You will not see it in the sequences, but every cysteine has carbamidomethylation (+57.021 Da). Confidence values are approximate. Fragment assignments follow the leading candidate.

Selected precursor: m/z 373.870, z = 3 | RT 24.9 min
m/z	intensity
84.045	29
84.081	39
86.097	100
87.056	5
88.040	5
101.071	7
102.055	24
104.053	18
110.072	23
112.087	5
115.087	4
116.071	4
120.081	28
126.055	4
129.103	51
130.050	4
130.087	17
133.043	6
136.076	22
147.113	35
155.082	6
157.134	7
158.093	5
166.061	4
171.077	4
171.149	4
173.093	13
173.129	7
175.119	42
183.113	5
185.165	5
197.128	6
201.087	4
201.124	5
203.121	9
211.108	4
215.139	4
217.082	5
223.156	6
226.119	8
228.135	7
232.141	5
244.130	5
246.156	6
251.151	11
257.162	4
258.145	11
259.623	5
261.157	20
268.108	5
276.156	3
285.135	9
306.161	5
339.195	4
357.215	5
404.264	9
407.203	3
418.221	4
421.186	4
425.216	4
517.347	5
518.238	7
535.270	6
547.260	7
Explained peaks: {"175.119": "y1 +R", "404.264": "y3 +TK", "517.347": "y4 +L", "339.195": "y5(2+) +C", "158.093": "y1-17", "425.216": "b4-18", "101.071": "a1", "84.045": "Imm-Q-17", "84.081": "Imm-K-17", "86.097": "Imm-L/I", "87.056": "Imm-N", "112.087": "Imm-R-17", "133.043": "Imm-C(cam)"}
Possible peptides:
  QSLNCLTKR, probability 0.70
  TAAINQMLEK as its M+1 isotope, probability 0.15
  something unlisted, probability 0.15
The fragments do not clearly separate these candidates.
Observed mass: 1118.588 Da

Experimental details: Taxon: Homo sapiens. Radical prostatectomy tissue in RNAlater, lysed in 6 M urea/DTT, reduced, alkylated, trypsin digested, HLB SPE desalted; nanoLC C18 reversed phase, Orbitrap positive-mode data-dependent HCD, label-free. Sample conditions: material: prostate tissue; clinical group: benign prostatic hyperplasia. The proteins were cleaved with trypsin. Tandem mass spectra were obtained on Q Exactive by means of HCD fragmentation.